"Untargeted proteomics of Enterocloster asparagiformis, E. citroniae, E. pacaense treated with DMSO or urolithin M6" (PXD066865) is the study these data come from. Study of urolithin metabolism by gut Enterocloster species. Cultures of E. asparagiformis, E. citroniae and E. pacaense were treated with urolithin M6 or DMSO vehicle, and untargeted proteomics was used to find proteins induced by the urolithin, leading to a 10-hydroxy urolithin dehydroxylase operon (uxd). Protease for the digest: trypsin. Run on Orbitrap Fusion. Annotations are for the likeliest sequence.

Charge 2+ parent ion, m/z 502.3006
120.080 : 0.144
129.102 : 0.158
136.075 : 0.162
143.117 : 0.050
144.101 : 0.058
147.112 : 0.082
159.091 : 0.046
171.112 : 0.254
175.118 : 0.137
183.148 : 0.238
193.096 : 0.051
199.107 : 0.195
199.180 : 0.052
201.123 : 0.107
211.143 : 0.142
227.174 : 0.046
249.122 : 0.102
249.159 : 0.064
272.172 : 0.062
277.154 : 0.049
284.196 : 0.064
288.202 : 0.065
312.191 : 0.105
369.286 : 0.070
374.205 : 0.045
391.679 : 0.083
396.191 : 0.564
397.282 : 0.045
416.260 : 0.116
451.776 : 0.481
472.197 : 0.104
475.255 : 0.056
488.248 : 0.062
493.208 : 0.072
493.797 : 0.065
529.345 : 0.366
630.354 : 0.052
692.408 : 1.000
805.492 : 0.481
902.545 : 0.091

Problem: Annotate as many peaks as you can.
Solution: y5 at 692.408 | y7²⁺ at 451.776 | y6 at 805.492 | y4 at 529.345 | a2 at 171.112 | internal PI-CO at 183.148 | b2 at 199.107 | Imm-Y at 136.075 | internal PI at 211.143 | y1 at 175.118 | y3 at 416.260 | b3 at 312.191 | y7 at 902.545 | y2 at 288.202 | internal IY-CO at 249.159 | a3 at 284.196 | b4 at 475.255 | internal IY at 277.154 | internal PIY at 374.205

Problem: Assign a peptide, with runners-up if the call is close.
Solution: TPIYLQLR, firm

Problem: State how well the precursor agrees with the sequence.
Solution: theoretical_mz=502.3004; error=+0.4 ppm.

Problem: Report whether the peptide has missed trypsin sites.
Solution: Zero missed sites.

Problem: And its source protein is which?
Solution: Transcriptional regulator, GntR family (CLOSTASPAR_00639, C0CUV0, [Clostridium] asparagiforme), residues 19 to 26.